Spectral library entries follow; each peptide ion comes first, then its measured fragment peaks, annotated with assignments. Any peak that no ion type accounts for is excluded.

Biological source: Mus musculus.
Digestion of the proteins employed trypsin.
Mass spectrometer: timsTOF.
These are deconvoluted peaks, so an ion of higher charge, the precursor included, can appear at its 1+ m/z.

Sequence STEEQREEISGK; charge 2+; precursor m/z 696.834
    101.1080 ... 1% Imm-K
    102.0557 ... 3% Imm-E
    129.1025 ... 15% y1-H2O
    130.0866 ... 6% y1-NH3
    147.1129 ... 11% y1
    161.0922 ... 3% a2
    171.0770 ... 4% b2-H2O
    186.1243 ... 4% y2-H2O
    189.0874 ... 4% b2
    204.1347 ... 15% y2
    291.1665 ... 19% y3
    300.1198 ... 2% b3-H2O
    404.2508 ... 4% y4
    495.2119 ... 2% b8^2
    653.3206 ... 2% y11^2
    687.8314 ... 3% precursor-H2O^2
    688.3265 ... 4% precursor-NH3^2
    860.3701 ... 1% b7
    946.4946 ... 2% y8
    961.4294 ... 1% a8
    989.4175 ... 15% b8
    1074.5044 ... 2% a9
    1075.5347 ... 4% y9
    1102.5046 ... 11% b9
    1171.5210 ... 1% b10-H2O
    1189.5387 ... 6% b10
    1204.5842 ... 3% y10
    1246.5526 ... 4% b11
    1392.6592 ... 100% precursor
Probability correct: 99%

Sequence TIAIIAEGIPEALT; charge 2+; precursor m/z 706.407
    102.0553 ... 7% y1-H2O
    120.0658 ... 13% y1
    157.1333 ... 18% internal-IA-CO
    185.1281 ... 22% internal-IA
    187.1437 ... 65% a2
    197.1283 ... 7% b2-H2O
    199.1073 ... 16% internal-PE-CO
    201.0869 ... 4% internal-AE
    215.1387 ... 60% b2
    227.1021 ... 68% internal-PE
    233.1483 ... 17% y2
    268.1641 ... 7% b3-H2O
    286.1753 ... 82% b3
    298.1392 ... 100% internal-PEA
    298.2096 ... 9% internal-IAI
    314.1686 ... 6% internal-IAE
    371.1927 ... 9% internal-IAEG
    371.2643 ... 14% a4
    381.2497 ... 10% b4-H2O
    399.2595 ... 38% b4
    411.2226 ... 40% internal-IPEA
    494.3327 ... 7% b5-H2O
    512.2701 ... 18% y5-H2O
    512.3428 ... 8% b5
    530.2813 ... 39% y5
    565.3708 ... 5% b6-H2O
    751.4349 ... 27% b8-H2O
    769.4439 ... 34% b8
    864.5197 ... 10% b9-H2O
    882.5310 ... 11% b9
Probability correct: 99%